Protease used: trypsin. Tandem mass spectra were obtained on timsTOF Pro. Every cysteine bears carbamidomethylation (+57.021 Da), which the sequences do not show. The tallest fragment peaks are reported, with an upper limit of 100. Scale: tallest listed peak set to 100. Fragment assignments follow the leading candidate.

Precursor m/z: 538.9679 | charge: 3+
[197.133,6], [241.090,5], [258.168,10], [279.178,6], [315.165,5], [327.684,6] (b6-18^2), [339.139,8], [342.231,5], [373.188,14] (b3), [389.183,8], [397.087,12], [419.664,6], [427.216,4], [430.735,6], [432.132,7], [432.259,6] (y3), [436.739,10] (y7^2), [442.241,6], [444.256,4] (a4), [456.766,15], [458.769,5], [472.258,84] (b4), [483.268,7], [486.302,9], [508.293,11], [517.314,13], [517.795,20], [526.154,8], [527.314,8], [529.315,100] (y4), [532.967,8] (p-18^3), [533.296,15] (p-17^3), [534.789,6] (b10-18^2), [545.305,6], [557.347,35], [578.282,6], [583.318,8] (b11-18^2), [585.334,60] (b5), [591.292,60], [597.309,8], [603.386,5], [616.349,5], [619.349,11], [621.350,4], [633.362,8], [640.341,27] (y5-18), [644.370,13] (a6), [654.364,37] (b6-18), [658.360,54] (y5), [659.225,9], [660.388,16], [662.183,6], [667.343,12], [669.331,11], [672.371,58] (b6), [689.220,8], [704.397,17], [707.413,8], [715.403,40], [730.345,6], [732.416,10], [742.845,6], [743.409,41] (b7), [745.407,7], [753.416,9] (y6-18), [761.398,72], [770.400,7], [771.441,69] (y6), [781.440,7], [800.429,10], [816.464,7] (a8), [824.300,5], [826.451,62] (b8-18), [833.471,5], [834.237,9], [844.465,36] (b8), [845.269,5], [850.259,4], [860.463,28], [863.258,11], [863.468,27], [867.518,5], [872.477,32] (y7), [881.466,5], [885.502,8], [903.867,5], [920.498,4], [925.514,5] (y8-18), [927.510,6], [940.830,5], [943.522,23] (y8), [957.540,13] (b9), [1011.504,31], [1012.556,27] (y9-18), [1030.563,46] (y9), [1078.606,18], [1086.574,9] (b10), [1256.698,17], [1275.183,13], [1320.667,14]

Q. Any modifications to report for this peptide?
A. No, there is none to report.

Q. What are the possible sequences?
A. RTDVISATLEPVWK
Confidence: high

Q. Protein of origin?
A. Uncharacterized protein (L916_15141, W2IDC4), residues 184 to 197; number of other genes with the same peptide: 5.

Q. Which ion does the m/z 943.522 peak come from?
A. The peak at m/z 943.522 belongs to y8, i.e. the last 8 residues (ATLEPVWK), charge 1+.